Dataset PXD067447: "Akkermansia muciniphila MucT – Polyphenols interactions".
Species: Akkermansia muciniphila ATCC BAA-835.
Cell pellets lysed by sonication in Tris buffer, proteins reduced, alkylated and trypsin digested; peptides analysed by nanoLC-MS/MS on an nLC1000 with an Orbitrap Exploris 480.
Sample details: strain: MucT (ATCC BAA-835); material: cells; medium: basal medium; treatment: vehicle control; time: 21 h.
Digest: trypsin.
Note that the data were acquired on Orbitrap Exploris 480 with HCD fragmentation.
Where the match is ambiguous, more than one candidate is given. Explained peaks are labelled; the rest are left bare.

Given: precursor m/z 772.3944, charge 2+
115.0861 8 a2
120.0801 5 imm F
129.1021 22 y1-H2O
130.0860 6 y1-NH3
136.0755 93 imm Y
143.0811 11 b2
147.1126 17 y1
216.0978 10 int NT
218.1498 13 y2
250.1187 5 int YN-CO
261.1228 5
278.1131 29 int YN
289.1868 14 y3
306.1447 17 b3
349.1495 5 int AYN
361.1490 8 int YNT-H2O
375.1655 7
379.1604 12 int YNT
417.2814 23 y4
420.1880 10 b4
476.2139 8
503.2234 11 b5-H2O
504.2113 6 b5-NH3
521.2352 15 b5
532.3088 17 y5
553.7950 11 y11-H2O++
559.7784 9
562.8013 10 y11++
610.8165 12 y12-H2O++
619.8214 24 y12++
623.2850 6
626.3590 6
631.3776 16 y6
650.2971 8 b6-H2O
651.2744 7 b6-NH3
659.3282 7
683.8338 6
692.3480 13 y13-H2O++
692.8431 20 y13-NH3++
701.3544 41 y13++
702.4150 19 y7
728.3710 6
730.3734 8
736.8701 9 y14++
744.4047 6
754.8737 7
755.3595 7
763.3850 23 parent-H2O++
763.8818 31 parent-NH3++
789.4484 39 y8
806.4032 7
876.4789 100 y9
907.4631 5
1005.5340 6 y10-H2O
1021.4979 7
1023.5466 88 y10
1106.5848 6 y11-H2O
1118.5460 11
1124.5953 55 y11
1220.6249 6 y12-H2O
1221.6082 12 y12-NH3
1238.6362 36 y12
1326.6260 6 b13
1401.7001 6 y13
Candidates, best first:
  AAYNTFSSAVDKAAK: 99%
Mods: none
Molecular formula: C68H106N18O23
Monoisotopic mass: 1542.7678 Da
Precursor mass error: +4.2 ppm
Backbone bonds with an ion: 14 of 14
Precursor neutral mass: 1542.774 Da
Termini: one end was not made by the enzyme